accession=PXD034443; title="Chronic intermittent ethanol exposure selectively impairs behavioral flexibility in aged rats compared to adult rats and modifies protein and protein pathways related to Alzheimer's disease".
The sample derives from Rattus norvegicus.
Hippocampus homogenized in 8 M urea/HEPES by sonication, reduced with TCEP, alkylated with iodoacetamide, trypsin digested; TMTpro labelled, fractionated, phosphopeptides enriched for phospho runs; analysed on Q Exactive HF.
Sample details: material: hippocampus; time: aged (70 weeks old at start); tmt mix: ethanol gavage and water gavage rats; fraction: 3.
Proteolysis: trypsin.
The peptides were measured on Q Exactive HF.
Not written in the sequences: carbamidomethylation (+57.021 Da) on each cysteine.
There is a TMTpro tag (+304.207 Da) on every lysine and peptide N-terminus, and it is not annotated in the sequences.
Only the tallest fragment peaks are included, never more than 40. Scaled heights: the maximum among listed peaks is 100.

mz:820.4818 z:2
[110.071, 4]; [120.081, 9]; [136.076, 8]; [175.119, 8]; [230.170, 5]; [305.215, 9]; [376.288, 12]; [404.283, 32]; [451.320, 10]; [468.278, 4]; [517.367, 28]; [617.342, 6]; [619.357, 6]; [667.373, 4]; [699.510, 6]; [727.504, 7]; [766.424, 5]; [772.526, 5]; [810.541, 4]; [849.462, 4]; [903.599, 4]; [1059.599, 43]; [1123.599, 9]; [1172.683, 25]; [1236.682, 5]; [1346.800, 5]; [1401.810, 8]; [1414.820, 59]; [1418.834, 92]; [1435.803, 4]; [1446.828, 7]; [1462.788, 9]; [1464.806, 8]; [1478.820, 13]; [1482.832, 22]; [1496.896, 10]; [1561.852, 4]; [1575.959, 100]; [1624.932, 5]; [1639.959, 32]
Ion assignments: y(1) +R (175.119) | y(5) (619.357) | y(6) +F (766.424) | y(9) +PIM[Oxidation] (1123.599) | y(10) +L (1236.682) | b(1) +V (404.283) | b(2) +L (517.367) | b(4) +PI (727.504) | y(7)-CH4SO (849.462) | y(9)-CH4SO (1059.599) | y(10)-CH4SO (1172.683) | b(5)-CH4SO (810.541) | a(1) (376.288) | a(4) (699.510) | prec (1639.959) | immonium F (120.081) | immonium Y (136.076) | whole tag (305.215)
Call: VLPIM[Oxidation]FPALYR
Confidence in the match: confident
Molecular formula: C73[13C]7H127N15[15N]2O17S | Precursor mass error: -0.1 ppm | Bond coverage: 6 of 10 | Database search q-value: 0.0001 | Order taken from the database: P3-I4, P7-Y10